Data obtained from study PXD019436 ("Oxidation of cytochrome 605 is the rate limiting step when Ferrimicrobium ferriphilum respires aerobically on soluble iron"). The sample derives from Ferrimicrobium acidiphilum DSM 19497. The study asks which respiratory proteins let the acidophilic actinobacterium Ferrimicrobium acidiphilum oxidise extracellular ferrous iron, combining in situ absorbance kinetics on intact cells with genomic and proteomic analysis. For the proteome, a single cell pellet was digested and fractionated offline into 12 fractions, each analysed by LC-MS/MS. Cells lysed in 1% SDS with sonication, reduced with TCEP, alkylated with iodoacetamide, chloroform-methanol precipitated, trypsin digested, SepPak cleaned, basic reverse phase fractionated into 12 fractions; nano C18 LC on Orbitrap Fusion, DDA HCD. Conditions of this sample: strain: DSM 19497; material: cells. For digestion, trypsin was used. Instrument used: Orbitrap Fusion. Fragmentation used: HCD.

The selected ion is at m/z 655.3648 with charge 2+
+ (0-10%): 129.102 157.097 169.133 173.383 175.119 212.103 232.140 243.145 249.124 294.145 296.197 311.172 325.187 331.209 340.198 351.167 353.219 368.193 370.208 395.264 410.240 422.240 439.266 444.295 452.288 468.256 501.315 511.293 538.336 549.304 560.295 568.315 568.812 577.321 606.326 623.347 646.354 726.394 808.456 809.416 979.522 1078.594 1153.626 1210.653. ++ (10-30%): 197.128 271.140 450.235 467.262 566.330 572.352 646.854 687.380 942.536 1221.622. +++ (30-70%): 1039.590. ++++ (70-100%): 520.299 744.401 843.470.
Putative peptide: VGNPVVGDAGLVGR (99%)
PTMs: none | Molecular formula: C56H96N18O18 | Calculated monoisotopic mass: 1308.7150 Da | Precursor error: +0.0 ppm | Intensity explained: 94% | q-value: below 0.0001 | From protein: Cell shape-determining protein MreC (mreC, A0A0D8FXX3) | Residues: 146-159 | Protein's organism: Ferrimicrobium acidiphilum | Measured neutral mass: 1308.715 Da | Termini: one end was not made by the enzyme
Fragment assignments: y8 = 744.40, y9 = 843.47, y11^2 = 520.30, y11 = 1039.59, y10 = 942.54, y6 = 572.35, b5-NH3 = 450.24, b5 = 467.26, b3 = 271.14, b6 = 566.33, y7 = 687.38, prec-NH3^2 = 646.85, internal PV = 197.13, b4 = 368.19, b6-NH3 = 549.30, y12^2 = 577.32, internal PV-CO = 169.13, y5 = 501.32, a5 = 439.27, internal PVV = 296.20, b4-NH3 = 351.17, y2 = 232.14, y9^2 = 422.24, y13 = 1210.65, internal NPV = 311.17, y3 = 331.21, b2 = 157.10, a6 = 538.34, internal NPVV = 410.24, a4 = 340.20, y12-NH3^2 = 568.81, b12 = 1078.59, b7 = 623.35, y12 = 1153.63, b7-NH3 = 606.33, internal NP = 212.10, a3 = 243.15, y12-H2O^2 = 568.32, prec-H2O^2 = 646.35, b9 = 809.42, y11-H2O^2 = 511.29, y4 = 444.30, b11 = 979.52, internal PVVG = 353.22, y1 = 175.12, a2 = 129.10, y8-H2O = 726.39